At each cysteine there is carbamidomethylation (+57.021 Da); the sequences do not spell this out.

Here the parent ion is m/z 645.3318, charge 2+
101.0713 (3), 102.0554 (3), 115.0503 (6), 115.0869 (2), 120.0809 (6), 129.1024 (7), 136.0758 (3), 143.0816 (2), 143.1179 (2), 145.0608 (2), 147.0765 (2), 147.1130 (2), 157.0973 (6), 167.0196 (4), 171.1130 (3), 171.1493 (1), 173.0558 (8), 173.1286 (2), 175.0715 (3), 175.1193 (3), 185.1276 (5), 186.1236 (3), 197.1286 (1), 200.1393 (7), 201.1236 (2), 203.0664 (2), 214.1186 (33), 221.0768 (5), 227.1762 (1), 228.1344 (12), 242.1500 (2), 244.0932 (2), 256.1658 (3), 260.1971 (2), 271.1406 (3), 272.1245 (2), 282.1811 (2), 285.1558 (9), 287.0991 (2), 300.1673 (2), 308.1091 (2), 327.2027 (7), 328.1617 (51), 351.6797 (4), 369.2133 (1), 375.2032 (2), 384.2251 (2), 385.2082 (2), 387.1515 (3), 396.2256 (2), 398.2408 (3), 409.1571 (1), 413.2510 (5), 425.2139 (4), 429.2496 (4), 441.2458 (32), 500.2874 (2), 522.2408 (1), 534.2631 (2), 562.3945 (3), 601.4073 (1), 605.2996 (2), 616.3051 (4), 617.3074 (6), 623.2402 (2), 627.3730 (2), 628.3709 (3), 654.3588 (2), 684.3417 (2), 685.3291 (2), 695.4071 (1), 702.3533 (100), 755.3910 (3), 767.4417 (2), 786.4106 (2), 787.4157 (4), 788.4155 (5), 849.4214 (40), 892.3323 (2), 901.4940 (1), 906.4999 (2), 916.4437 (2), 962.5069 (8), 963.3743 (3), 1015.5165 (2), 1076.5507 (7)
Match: (+43.01)-AVNLFPAGTNSR, near certain
Molecular formula: C55H88N18O18; Monoisotopic mass: 1288.6524 Da; Share of listed intensity explained: 67%; Bonds covered: 8 of 11; From protein: DnaJ homolog subfamily C member 2 (DNAJC2, Q99543); Protein positions: 465-476; Precursor neutral mass: 1288.649 Da
Identified fragments:
115.0503 → b1
120.0809 → Imm-F
175.1193 → y1
186.1236 → a2
200.1393 → internal-NL-CO
214.1186 → b2
228.1344 → internal-NL
300.1673 → a3
327.2027 → internal-VNL
328.1617 → b3
351.6797 → y7++
375.2032 → internal-NLF
413.2510 → a4
425.2139 → y8++
429.2496 → internal-LFPA
441.2458 → b4
534.2631 → y5
605.2996 → y6
684.3417 → y7-H2O
685.3291 → y7-NH3
702.3533 → y7
849.4214 → y8
962.5069 → y9
1076.5507 → y10

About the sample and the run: The sample material stems from Homo sapiens. The sample: material: cells; strain: 143B.TK- and its rho0 derivative (mixed); method: SILAC labelling, Q Exactive; silac mix: rho0 cells versus parental 143B.TK- cells. enzyme=trypsin. These are HCD spectra.